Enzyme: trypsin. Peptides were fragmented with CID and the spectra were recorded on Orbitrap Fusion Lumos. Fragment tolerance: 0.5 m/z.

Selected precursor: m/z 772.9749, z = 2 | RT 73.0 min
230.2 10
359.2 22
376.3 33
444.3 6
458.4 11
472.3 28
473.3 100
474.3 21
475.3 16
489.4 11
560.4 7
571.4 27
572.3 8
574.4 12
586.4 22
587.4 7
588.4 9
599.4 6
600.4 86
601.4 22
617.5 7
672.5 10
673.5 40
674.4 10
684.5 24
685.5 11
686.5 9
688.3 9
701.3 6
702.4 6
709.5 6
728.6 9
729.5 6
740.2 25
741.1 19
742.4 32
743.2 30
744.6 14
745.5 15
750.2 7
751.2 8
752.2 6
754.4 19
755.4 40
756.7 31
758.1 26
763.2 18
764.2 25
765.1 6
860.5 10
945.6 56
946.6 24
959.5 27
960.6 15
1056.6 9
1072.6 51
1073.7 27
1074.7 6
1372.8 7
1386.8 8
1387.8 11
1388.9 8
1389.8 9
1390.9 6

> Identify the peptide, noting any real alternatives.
{"(tmt)-ELQPYVIPK(tmt)": "99%"}

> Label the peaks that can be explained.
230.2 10 unassigned
359.2 22 b_1
376.3 33 y_1
444.3 6 a_2
458.4 11 unassigned
472.3 28 b_2
473.3 100 y_2
474.3 21 y_2+i
475.3 16 unassigned
489.4 11 unassigned
560.4 7 unassigned
571.4 27 unassigned
572.3 8 unassigned
574.4 12 unassigned
586.4 22 y_3
587.4 7 y_3+i
588.4 9 unassigned
599.4 6 unassigned
600.4 86 b_3
601.4 22 b_3+i
617.5 7 unassigned
672.5 10 unassigned
673.5 40 unassigned
674.4 10 unassigned
684.5 24 unassigned
685.5 11 y_4
686.5 9 unassigned
688.3 9 unassigned
701.3 6 unassigned
702.4 6 unassigned
709.5 6 unassigned
728.6 9 unassigned
729.5 6 unassigned
740.2 25 unassigned
741.1 19 unassigned
742.4 32 unassigned
743.2 30 unassigned
744.6 14 unassigned
745.5 15 unassigned
750.2 7 unassigned
751.2 8 unassigned
752.2 6 unassigned
754.4 19 unassigned
755.4 40 unassigned
756.7 31 unassigned
758.1 26 unassigned
763.2 18 unassigned
764.2 25 parent-H2O²⁺
765.1 6 unassigned
860.5 10 b_5
945.6 56 y_6
946.6 24 y_6+i
959.5 27 b_6
960.6 15 b_6+i
1056.6 9 y_7-NH3
1072.6 51 b_7
1073.7 27 y_7
1074.7 6 y_7+i
1372.8 7 unassigned
1386.8 8 unassigned
1387.8 11 unassigned
1388.9 8 unassigned
1389.8 9 unassigned
1390.9 6 unassigned

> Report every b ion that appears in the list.
b1, b2, b3, b5, b6 and b7.

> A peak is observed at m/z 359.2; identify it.
Peak at m/z 359.2, assigned b_1: the first residue (E), charge 1+.